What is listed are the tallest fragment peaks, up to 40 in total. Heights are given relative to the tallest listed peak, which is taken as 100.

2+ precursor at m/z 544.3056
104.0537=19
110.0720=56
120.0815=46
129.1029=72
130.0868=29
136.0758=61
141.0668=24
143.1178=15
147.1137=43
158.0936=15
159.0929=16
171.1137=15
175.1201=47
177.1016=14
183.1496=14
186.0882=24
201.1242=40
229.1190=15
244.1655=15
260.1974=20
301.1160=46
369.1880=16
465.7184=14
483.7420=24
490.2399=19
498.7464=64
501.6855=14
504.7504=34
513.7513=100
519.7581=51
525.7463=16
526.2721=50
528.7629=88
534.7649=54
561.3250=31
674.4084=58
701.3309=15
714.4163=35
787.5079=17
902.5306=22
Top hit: ANDIIIDSVK (prob. 0.99)
Modified residues: none
Calculated mass: 1086.5921 Da
Precursor error: +4.2 ppm
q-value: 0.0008
Taxon: Saccharomyces cerevisiae
Neutral mass: 1086.597 Da
Residues the ladder does not order: A1-N2, I6-V9
Fragment assignments: 129.1029 = y1-H2O, 130.0868 = y1-NH3, 147.1137 = y1, 158.0936 = a2, 186.0882 = b2, 301.1160 = b3, 561.3250 = y5, 674.4084 = y6, 787.5079 = y7, 902.5306 = y8

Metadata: The sample comes from Saccharomyces cerevisiae. Recorded for this sample: material: mitochondria; genotype: wild type; method: Orbitrap Exploris 480, DDA positive mode. Enzymatic digestion was performed using trypsin. These are HCD spectra.